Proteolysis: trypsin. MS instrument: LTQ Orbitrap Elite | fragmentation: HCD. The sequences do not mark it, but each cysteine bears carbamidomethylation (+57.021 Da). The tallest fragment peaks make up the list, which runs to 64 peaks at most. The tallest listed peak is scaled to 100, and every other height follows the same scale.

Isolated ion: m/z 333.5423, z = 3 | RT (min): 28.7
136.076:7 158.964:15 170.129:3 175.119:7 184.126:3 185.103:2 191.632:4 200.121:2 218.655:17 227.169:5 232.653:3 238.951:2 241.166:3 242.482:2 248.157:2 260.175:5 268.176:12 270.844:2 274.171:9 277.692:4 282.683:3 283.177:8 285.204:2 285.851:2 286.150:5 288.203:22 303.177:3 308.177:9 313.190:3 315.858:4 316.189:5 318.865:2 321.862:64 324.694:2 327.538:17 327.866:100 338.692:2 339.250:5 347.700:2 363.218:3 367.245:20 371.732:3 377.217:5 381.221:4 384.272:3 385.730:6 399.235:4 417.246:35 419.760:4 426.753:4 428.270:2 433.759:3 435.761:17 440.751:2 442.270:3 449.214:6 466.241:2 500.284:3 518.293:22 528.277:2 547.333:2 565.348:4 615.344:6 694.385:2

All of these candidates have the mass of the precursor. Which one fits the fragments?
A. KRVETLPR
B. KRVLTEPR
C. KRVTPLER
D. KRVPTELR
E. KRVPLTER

D fits best. b and y ions matched to peaks: 6 for A, 6 for B, 7 for C, 10 for D and 8 for E.

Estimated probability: 99%
Explained peaks: precursor-NH3+++ (327.87), y3+ (417.25), y2+ (288.20), y4+ (518.29), b3-NH3+ (367.25), y7++ (435.76), precursor-H2O+++ (327.54), b2-NH3+ (268.18), y5++ (308.18), b5-NH3++ (283.18), y1+ (175.12), y5+ (615.34), y3-H2O+ (399.24), b5-NH3+ (565.35), y7-H2O++ (426.75), b4++ (241.17), y4-H2O+ (500.28), b4-NH3++ (232.65), b3-NH3++ (184.13), b3+ (384.27), b5-H2O++ (282.68), y3-H2O++ (200.12), b6-NH3++ (347.70), b6-NH3+ (694.39), b2+ (285.20)